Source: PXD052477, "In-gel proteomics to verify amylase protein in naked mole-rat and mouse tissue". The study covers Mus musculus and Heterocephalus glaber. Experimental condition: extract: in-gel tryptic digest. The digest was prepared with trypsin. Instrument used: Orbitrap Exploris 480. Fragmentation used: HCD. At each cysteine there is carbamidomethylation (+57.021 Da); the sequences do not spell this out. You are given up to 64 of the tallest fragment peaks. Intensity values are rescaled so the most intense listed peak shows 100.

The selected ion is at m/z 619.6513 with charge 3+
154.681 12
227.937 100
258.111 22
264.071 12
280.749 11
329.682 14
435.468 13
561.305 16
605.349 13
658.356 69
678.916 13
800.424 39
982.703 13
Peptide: EQVLDREDTLPKEER (60%); else another sequence or form (40%)
Observed mass: 1855.932 Da
Marked peaks: b2 (258.111); y5^2+ (329.682); y4 (561.305); y5 (658.356); y13^2+ (800.424)